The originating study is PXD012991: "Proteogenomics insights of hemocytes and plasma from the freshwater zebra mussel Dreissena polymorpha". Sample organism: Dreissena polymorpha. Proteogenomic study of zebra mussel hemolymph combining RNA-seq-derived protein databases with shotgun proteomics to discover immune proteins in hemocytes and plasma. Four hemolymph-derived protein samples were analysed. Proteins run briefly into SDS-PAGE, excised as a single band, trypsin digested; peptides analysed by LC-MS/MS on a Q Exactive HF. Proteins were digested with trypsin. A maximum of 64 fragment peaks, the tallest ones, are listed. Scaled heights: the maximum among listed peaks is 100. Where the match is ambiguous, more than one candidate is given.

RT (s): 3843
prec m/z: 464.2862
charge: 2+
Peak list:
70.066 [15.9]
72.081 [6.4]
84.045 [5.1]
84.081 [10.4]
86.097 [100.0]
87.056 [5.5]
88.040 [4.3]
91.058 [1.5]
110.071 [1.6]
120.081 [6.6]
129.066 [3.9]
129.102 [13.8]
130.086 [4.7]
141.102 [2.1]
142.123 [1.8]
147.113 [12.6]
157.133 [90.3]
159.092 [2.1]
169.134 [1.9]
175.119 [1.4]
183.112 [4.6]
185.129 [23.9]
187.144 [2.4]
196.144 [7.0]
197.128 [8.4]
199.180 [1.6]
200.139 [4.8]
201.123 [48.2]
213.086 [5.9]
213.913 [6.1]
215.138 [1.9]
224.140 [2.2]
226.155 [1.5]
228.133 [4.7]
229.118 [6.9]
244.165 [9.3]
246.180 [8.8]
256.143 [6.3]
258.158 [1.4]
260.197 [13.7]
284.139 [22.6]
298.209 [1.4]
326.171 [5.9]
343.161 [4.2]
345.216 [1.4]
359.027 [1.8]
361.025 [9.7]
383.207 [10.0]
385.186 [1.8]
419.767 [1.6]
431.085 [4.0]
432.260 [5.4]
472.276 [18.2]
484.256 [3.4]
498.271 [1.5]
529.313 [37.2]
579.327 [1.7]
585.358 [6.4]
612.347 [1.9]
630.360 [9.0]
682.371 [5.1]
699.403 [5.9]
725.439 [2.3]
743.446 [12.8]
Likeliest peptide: AILTPWVK (very high, 99%)
PTMs: none | Chemical formula: C46H74N10O10 | Monoisotopic mass: 926.5589 Da | Precursor mass error: -1.2 ppm | Intensity explained: 66% | Cleavages seen: 6 of 7 | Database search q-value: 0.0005 | Protein: Eukaryotic translation initiation factor 3 subunit A (DPMN_164992, A0A9D4EW33) | Observed mass: 926.558 Da | Residues the ladder does not order: A1-I2
Annotation: 147.113 y1 | 246.180 y2 | 432.260 y3 | 529.313 y4 | 630.360 y5 | 743.446 y6 | 185.129 b2 | 298.209 b3 | 129.102 y1-18 | 130.086 y1-17 | 612.347 y5-18 | 725.439 y6-18 | 419.767 y7-18^2+ | 157.133 a2 | 187.144 LT-28 internal | 197.128 LT-18 internal | 215.138 LT internal | 256.143 PW-28 internal | 284.139 PW internal | 383.207 PWV internal | 385.186 TPW internal | 484.256 TPWV internal | 498.271 LTPW internal | 70.066 imm(P) | 72.081 imm(V) | 84.081 imm(K-17) | 86.097 imm(L/I) | 159.092 imm(W)